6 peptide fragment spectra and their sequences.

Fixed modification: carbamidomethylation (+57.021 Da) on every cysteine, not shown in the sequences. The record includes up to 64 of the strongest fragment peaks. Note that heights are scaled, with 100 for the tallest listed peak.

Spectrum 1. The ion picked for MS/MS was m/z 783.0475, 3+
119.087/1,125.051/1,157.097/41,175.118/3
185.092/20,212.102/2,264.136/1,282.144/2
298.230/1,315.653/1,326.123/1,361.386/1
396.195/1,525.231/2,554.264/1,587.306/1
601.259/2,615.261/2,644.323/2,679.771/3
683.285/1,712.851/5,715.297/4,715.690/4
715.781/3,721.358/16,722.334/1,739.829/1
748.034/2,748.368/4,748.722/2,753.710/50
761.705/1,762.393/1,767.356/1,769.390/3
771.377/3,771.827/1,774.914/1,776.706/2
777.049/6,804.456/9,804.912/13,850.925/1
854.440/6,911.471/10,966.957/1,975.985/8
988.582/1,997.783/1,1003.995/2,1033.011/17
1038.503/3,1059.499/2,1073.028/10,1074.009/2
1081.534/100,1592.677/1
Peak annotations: 175.118 = y1 +R | 587.306 = y8++ | 644.323 = y9++ +N | 712.851 = y10++ +H | 769.390 = y11++ +I | 804.912 = y12++ +A | 854.440 = y13++ +V | 911.471 = y14++ +N | 975.985 = y15++ +E | 1033.011 = y16++ +N | 1081.534 = y17++ +P | 721.358 = y17+++ | 753.710 = y18+++ +P | 185.092 = b2 +SP | 282.144 = b3 +P | 525.231 = b5 +NE | 1059.499 = y7-NH3 | 1073.028 = y17-NH3++ | 264.136 = b3-H2O | 157.097 = a2 | 776.706 = precursor-H2O+++ | 777.049 = precursor-NH3+++ | 212.102 = int(PN)
Proposed peptides:
1. SPPNENVAIHNPFRPWWER with an M+1 precursor (highly likely, 90%)

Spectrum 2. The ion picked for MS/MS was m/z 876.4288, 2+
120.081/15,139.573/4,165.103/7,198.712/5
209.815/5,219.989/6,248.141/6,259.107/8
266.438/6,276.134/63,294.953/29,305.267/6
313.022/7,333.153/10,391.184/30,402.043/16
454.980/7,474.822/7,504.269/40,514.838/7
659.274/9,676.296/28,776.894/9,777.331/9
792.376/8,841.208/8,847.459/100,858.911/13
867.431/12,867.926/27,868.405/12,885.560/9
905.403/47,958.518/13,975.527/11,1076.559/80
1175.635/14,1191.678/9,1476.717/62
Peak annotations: 391.184 = y3 +DEK | 504.269 = y4 +I | 847.459 = y7 +PFV | 975.527 = y8 +Q | 1076.559 = y9 +T | 1175.635 = y10 +V | 276.134 = b2 +FQ | 333.153 = b3 +G | 676.296 = b6 +DEV | 777.331 = b7 +T | 905.403 = b8 +Q | 1476.717 = b13 | 259.107 = b2-NH3 | 659.274 = b6-NH3 | 248.141 = a2 | 867.431 = precursor-H2O++ | 867.926 = precursor-NH3++ | 120.081 = immonium F
Proposed peptides:
1. FQGDEVTQPFVIDEK (almost certain, 99%)

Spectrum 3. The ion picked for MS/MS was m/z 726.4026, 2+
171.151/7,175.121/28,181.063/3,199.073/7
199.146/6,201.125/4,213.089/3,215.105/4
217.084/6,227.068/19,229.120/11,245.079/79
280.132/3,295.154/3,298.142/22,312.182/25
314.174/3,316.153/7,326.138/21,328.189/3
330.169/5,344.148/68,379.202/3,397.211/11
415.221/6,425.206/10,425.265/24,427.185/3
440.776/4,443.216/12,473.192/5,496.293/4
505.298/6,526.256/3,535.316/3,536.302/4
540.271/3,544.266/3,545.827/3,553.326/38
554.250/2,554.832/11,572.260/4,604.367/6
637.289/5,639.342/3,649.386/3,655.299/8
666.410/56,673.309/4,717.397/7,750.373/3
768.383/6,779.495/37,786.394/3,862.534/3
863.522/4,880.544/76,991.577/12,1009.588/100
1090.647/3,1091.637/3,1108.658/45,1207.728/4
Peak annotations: 175.121 = y1 +R | 312.182 = y2 +H | 425.265 = y3 +L | 553.326 = y4 +Q | 666.410 = y5 +L | 779.495 = y6 +L | 880.544 = y7 +T | 440.776 = y7++ | 1009.588 = y8 +E | 505.298 = y8++ | 1108.658 = y9 +V | 554.832 = y9++ | 1207.728 = y10 +V | 604.367 = y10++ | 245.079 = b2 +ED | 344.148 = b3 +V | 443.216 = b4 +V | 572.260 = b5 +E | 673.309 = b6 +T | 786.394 = b7 +L | 639.342 = b11++ | 295.154 = y2-NH3 | 535.316 = y4-H2O | 536.302 = y4-NH3 | 649.386 = y5-NH3 | 862.534 = y7-H2O | 863.522 = y7-NH3 | 991.577 = y8-H2O | 496.293 = y8-H2O++ | 1090.647 = y9-H2O | 1091.637 = y9-NH3 | 545.827 = y9-H2O++ | 227.068 = b2-H2O | 326.138 = b3-H2O | 425.206 = b4-H2O | 554.250 = b5-H2O | 655.299 = b6-H2O | 768.383 = b7-H2O | 217.084 = a2 | 316.153 = a3 | 415.221 = a4 | 544.266 = a5 | 717.397 = precursor-H2O++ | 171.151 = int(VV-CO) | 199.146 = int(VV) | 201.125 = int(VE-CO) | 215.105 = int(DV) | 229.120 = int(VE) | 314.174 = int(DVV) | 328.189 = int(VVE) | 330.169 = int(VET)
Proposed peptides:
1. EDVVETLLQLHR (almost certain, 99%)

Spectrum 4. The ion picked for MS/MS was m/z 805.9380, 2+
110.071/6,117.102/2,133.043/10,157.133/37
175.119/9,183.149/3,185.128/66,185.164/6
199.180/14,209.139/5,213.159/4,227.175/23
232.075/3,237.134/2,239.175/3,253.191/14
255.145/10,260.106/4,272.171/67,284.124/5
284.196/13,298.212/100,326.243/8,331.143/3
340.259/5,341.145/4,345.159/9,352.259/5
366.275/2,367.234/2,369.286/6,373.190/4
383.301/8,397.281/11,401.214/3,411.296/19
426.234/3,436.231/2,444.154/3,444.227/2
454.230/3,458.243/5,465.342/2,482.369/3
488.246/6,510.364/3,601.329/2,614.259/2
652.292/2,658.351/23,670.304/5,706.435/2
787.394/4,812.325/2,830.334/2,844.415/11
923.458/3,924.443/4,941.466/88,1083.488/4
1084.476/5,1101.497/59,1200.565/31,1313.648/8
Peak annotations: 175.119 = y1 +R | 272.171 = y2 +P | 401.214 = y3 +E | 488.246 = y4 +S | 601.329 = y5 +L | 658.351 = y6 +G | 787.394 = y7 +E | 844.415 = y8 +G | 941.466 = y9 +P | 1101.497 = y10 +C | 1200.565 = y11 +V | 1313.648 = y12 +L | 185.128 = b2 +AL | 298.212 = b3 +L | 411.296 = b4 +L | 510.364 = b5 +V | 255.145 = y2-NH3 | 923.458 = y9-H2O | 924.443 = y9-NH3 | 1083.488 = y10-H2O | 1084.476 = y10-NH3 | 157.133 = a2 | 383.301 = a4 | 482.369 = a5 | 185.164 = int(LV-CO) | 199.180 = int(LL-CO) | 213.159 = int(LV) | 227.175 = int(LL) | 260.106 = int(VC) | 284.124 = int(PGE) | 326.243 = int(LLV) | 340.259 = int(LLL) | 341.145 = int(PGEG) | 373.190 = int(LVC) | 444.154 = int(CPGE) | 454.230 = int(PGEGL) | 133.043 = immonium C(cam)
Proposed peptides:
1. ALLLVCPGEGLSEPR (almost certain, 99%)

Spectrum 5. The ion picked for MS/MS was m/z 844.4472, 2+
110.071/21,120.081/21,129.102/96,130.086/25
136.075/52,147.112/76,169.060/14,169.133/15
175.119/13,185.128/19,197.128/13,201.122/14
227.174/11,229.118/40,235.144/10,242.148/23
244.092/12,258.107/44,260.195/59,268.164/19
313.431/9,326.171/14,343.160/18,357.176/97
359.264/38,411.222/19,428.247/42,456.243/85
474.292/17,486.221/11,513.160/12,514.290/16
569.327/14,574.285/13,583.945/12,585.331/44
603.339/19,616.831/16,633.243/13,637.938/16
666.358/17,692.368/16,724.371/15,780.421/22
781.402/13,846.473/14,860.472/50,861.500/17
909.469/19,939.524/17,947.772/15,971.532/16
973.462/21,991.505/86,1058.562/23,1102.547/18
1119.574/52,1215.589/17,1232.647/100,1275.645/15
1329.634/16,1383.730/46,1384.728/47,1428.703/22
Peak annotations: 147.112 = y1 +K | 260.195 = y2 +L | 359.264 = y3 +V | 474.292 = y4 +D | 603.339 = y5 +E | 860.472 = y7 +KE | 991.505 = y8 +M | 1119.574 = y9 +Q | 1232.647 = y10 +L | 616.831 = y10++ | 666.358 = y11++ +V | 780.421 = y13++ +LD | 242.148 = b3 +GAL | 357.176 = b4 +D | 456.243 = b5 +V | 569.327 = b6 +L | 1329.634 = b12 | 1428.703 = b13 +V | 129.102 = y1-H2O | 130.086 = y1-NH3 | 585.331 = y5-H2O | 1102.547 = y9-NH3 | 428.247 = a5 | 185.128 = int(AL) | 201.122 = int(LD-CO) | 229.118 = int(LD)
Proposed peptides:
1. GALDVLQMKEEDVLK (almost certain, 99%)

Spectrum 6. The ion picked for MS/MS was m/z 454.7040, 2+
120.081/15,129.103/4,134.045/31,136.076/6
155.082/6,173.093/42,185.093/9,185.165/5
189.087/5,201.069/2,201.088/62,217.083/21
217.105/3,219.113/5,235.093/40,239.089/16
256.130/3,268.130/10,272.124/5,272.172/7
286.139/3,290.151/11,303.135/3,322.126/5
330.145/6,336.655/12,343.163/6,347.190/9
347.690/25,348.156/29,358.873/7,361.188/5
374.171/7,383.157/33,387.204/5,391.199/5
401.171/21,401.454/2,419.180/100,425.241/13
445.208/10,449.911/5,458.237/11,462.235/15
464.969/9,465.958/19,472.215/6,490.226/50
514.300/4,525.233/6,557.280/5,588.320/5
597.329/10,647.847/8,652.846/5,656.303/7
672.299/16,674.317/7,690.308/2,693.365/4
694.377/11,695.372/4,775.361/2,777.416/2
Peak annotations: 134.045 = y1 +D | 235.093 = y2 +T | 322.126 = y3 +S | 419.180 = y4 +P | 201.088 = b2 +AE | 348.156 = b3 +F | 490.226 = b5 +AA | 674.317 = b7 +PS | 775.361 = b8 +T | 217.083 = y2-H2O | 401.171 = y4-H2O | 690.308 = y7-H2O | 330.145 = b3-H2O | 656.303 = b7-H2O | 173.093 = a2 | 462.235 = a5 | 185.093 = int(PS) | 189.087 = int(ST) | 219.113 = int(FA) | 256.130 = int(APS) | 268.130 = int(PST-H2O) | 286.139 = int(PST) | 290.151 = int(FAA) | 387.204 = int(FAAP) | 120.081 = immonium F
Proposed peptides:
1. AEFAAPSTD (almost certain, 99%)

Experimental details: organism=Homo sapiens. Ions fragmented via HCD.